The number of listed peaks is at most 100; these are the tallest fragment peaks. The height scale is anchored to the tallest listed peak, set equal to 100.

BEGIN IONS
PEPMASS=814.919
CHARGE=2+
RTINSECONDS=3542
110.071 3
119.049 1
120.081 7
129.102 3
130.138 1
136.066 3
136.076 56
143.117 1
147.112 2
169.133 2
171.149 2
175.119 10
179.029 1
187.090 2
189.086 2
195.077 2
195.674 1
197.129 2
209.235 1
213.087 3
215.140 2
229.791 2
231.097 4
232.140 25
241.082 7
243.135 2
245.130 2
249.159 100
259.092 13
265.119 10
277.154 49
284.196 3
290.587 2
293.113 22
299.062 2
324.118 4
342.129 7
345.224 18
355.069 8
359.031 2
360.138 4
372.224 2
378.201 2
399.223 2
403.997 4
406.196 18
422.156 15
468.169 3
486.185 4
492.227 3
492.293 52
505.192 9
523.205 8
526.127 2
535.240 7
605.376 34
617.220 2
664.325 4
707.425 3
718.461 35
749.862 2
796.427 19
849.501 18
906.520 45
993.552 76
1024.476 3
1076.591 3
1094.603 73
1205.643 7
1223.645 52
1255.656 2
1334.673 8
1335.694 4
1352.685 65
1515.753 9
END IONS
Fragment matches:
175.119 → y1
232.140 → y2
345.224 → y3
492.293 → y4
605.376 → y5
718.461 → y6
849.501 → y7
906.520 → y8
993.552 → y9
1094.603 → y10
1223.645 → y11
1352.685 → y12
1515.753 → y13
277.154 → b2
406.196 → b3
535.240 → b4
1076.591 → y10-H2O
1205.643 → y11-H2O
1334.673 → y12-H2O
749.862 → y13-NH3++
249.159 → a2
378.201 → a3
189.086 → int(TS)
213.087 → int(ET-H2O)
231.097 → int(ET)
241.082 → int(EE-H2O)
245.130 → int(ML)
259.092 → int(EE)
265.119 → int(YE-CO)
293.113 → int(YE)
342.129 → int(EET-H2O)
360.138 → int(EET)
422.156 → int(YEE)
523.205 → int(YEET)
120.081 → F immonium
136.076 → Y immonium
Candidates:
1) IYEETSGMLLFLGR | firm
Modifications: none
Chemical formula: C74H117N17O22S
Explained intensity: 88%
From protein: Protein Z-dependent protease inhibitor (SERPINA10, Q9UK55)
Organism: Homo sapiens
Neutral mass: 1627.823 Da
Residues the ladder does not order: none

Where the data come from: Taxon: Homo sapiens. The experiment used HCD for fragmentation.